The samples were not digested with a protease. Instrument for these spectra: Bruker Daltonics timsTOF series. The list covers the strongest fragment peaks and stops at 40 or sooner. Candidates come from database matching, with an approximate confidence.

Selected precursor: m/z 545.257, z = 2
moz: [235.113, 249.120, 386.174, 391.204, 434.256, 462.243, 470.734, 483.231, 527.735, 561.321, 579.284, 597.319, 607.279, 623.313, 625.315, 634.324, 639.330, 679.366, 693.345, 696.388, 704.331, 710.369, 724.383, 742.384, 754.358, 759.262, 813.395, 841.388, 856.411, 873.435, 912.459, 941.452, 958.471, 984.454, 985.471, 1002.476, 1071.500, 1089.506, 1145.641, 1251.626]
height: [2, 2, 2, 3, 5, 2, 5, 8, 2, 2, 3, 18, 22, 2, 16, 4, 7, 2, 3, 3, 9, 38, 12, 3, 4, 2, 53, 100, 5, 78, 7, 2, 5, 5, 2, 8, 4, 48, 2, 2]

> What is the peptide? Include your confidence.
SEYARPHVM [0.99]

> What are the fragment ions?
b7 841.388
y7 873.435
a7 813.395
p 1089.506
y6 710.369
b5 607.279
b6 704.331
y8 1002.476
y4 483.231
y5 639.330
b8++ 470.734
y7-NH3 856.411
y8-H2O 984.454
a5 579.284
y6-NH3 693.345
YAR internal 391.204
y2 249.120
PH internal 235.113
y8-H2O iso1 985.471

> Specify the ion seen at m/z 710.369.
Ion y6 is the peak at m/z 710.369: the last 6 residues (ARPHVM), charge 1+.